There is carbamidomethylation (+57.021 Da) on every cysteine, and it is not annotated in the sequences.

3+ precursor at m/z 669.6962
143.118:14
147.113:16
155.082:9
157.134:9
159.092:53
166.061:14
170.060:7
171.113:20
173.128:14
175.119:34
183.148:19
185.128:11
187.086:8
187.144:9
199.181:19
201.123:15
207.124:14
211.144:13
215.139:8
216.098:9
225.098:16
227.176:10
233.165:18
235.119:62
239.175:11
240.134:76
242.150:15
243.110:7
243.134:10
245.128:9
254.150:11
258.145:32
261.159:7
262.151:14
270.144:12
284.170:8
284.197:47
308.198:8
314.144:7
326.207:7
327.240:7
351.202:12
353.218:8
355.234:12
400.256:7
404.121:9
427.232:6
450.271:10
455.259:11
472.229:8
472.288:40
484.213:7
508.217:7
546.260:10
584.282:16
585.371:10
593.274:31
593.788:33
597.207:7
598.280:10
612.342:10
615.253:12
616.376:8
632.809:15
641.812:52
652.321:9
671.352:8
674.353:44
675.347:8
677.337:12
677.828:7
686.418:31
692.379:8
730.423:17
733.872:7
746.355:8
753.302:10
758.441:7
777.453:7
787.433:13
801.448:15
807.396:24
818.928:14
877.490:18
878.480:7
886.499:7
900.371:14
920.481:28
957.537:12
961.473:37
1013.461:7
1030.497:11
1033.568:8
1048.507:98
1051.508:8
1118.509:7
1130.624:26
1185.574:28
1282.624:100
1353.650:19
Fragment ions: 175.119 y1 +R, 472.288 y4 +PSI, 585.371 y5 +L, 686.418 y6 +T, 801.448 y7 +D, 961.473 y8 +C, 1048.507 y9 +S, 1185.574 y10 +H, 1282.624 y11 +P, 641.812 y11 2+, 1353.650 y12 +A, 677.337 y12 2+, 733.872 y13 2+ +L, 818.928 y15 2+ +GL, 258.145 b3 +GSL, 455.259 y4-NH3, 1030.497 y9-H2O, 584.282 y10-H2O 2+, 632.809 y11-H2O 2+, 240.134 b3-H2O, 353.218 b4-H2O, 652.321 b13-H2O 2+, 284.197 int LLG, 355.234 int GLLA, 597.207 int PHSCD
Peptide call: GSLLGLLAPHSCDTLPSIR
Conf.: firm, 98%
Molecular formula: C87H147N25O27S
Calculated mass: 2006.0619 Da
Error: +2.4 ppm
Matched intensity: 43%
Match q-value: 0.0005
Protein's organism: Ovis aries
Termini: one end was not made by the enzyme
Stretches of unproven order: G1-L3, G5-L6, P16-I18

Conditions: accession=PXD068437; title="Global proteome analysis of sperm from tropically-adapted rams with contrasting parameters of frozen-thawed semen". This one is from Ovis aries. The sample: strain: hair sheep. Proteolysis: trypsin. The measurements were made on Q Exactive Plus.